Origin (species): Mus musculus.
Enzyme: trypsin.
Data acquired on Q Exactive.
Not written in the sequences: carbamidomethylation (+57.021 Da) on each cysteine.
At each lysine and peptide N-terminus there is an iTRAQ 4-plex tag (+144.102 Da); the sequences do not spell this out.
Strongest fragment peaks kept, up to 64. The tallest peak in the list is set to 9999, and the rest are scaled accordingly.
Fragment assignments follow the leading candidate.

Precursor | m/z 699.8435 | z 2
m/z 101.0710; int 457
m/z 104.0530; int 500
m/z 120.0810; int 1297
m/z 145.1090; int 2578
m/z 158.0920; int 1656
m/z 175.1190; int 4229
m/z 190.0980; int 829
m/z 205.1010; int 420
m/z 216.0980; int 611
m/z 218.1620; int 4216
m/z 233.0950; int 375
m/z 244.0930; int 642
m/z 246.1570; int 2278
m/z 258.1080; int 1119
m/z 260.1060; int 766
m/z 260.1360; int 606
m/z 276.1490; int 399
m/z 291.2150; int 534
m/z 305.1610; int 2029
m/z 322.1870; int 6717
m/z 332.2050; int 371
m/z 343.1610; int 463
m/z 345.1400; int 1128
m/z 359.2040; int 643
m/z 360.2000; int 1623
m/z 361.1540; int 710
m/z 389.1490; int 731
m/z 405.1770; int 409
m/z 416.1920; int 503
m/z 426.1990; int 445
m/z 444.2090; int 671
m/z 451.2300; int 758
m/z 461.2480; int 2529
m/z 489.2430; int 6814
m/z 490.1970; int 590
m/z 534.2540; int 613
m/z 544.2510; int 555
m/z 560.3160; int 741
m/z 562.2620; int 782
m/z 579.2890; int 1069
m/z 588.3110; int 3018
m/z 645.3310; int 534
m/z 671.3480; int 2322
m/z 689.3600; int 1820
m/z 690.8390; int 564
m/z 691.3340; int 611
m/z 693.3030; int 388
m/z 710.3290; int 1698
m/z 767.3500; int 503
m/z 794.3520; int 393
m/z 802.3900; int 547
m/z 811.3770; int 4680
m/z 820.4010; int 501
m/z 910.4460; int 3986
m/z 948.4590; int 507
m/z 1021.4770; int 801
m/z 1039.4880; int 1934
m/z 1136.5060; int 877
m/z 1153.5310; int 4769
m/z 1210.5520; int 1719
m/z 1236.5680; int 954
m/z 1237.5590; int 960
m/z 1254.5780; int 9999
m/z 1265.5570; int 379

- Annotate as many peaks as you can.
  175.1190 -> y1, 322.1870 -> y2, 451.2300 -> y3, 579.2890 -> y4, 710.3290 -> y5, 811.3770 -> y6, 910.4460 -> y7, 1039.4880 -> y8, 1153.5310 -> y9, 246.1570 -> b1, 360.2000 -> b2, 489.2430 -> b3, 588.3110 -> b4, 689.3600 -> b5, 820.4010 -> b6, 948.4590 -> b7, 158.0920 -> y1-17, 305.1610 -> y2-17, 562.2620 -> y4-17, 693.3030 -> y5-17, 794.3520 -> y6-17, 1021.4770 -> y8-18, 1136.5060 -> y9-17, 671.3480 -> b5-18, 802.3900 -> b6-18, 218.1620 -> a1, 332.2050 -> a2, 461.2480 -> a3, 560.3160 -> a4, 690.8390 -> precursor-18^2+, 691.3340 -> precursor-17^2+, 205.1010 -> internal-TM-28, 216.0980 -> internal-NE-28, 233.0950 -> internal-TM, 244.0930 -> internal-NE, 258.1080 -> internal-QE, 260.1060 -> internal-MQ, 343.1610 -> internal-NEV, 361.1540 -> internal-TMQ, 389.1490 -> internal-MQE, 405.1770 -> internal-QEF, 444.2090 -> internal-NEVT, 490.1970 -> internal-TMQE, 101.0710 -> imm Q, 104.0530 -> imm M, 120.0810 -> imm F, 145.1090 -> whole tag

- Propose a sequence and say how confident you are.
  TNEVTMQEFR
Estimated probability: 99%
Other contenders: none

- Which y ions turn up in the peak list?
  y1, y2, y3, y4, y5, y6, y7, y8 and y9.

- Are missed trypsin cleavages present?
  Count: 0.